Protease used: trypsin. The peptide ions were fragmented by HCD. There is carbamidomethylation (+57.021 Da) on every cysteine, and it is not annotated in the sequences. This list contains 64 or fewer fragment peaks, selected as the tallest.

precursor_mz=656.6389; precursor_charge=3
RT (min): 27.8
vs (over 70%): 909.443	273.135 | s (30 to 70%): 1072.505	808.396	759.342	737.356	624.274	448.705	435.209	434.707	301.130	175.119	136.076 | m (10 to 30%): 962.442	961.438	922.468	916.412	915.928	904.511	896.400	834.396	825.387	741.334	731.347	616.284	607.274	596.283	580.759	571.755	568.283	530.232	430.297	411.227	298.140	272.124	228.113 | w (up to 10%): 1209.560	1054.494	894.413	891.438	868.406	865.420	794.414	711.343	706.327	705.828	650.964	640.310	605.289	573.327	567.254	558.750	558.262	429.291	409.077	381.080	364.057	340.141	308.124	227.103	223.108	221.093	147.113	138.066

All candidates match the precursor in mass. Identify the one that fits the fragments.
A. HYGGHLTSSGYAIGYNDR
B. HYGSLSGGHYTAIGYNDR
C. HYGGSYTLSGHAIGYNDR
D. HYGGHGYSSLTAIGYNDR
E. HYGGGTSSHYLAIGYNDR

B = HYGSLSGGHYTAIGYNDR.

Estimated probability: 0.99
Ions assigned:
m/z 136.076: imm(Y)
m/z 175.119: y1
m/z 221.093: int(YG)
m/z 273.135: a2
m/z 301.130: b2
m/z 308.124: int(YGS)
m/z 340.141: b3-H2O
m/z 448.705: b9++
m/z 530.232: b10++
m/z 558.262: b5
m/z 567.254: y4
m/z 571.755: b11-H2O++
m/z 580.759: b11++
m/z 596.283: y10-H2O++
m/z 605.289: y10++
m/z 607.274: b12-H2O++
m/z 616.284: b12++
m/z 624.274: y5
m/z 650.964: precursor-NH3+++
m/z 705.828: y13++
m/z 706.327: y13++ iso1
m/z 731.347: a8
m/z 737.356: y6
m/z 741.334: b8-H2O
m/z 759.342: b8
m/z 808.396: y7
m/z 825.387: y16-H2O++
m/z 834.396: y16++
m/z 868.406: a9
m/z 891.438: y8-H2O
m/z 896.400: b9
m/z 909.443: y8
m/z 915.928: y17++
m/z 1054.494: y9-H2O
m/z 1072.505: y9
m/z 1209.560: y10